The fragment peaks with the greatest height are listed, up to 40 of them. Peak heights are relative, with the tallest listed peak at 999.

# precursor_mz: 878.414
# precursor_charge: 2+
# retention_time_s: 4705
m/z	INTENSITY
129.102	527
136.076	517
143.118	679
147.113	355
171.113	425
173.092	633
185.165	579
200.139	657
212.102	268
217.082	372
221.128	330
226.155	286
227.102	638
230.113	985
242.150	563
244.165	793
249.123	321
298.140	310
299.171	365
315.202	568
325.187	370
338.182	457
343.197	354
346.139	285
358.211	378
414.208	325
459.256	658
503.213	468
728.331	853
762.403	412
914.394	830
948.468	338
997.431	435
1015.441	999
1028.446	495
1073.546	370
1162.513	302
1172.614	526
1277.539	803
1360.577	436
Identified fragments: {"b(3)+": 414.208, "b(6)+": 728.331, "b(8)+": 914.394, "b(9)-H2O+": 997.431, "b(9)+": 1015.441, "b(10)+": 1162.513, "b(11)+": 1277.539, "b(12)-H2O+": 1360.577}
Best candidate: RQEQGEGETFDTVIF 90%
PTMs: none; Formula: C76H114N20O28; Theoretical neutral mass: 1754.8111 Da; Intensity explained: 25%; Backbone bonds with an ion: 6 of 14; Species: Saccharomyces cerevisiae; Measured neutral mass: 1754.813 Da; Cleavage: one end was not made by the enzyme; Residues whose order the peaks leave open: R1-E3, Q4-E6, G7-E8, T12-F15

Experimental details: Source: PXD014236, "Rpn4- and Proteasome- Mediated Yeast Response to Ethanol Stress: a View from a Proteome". Species sampled: Saccharomyces cerevisiae. Experimental condition: medium: YPD. The peptides come from proteins digested with trypsin. Mass spectrometer: Q Exactive HF.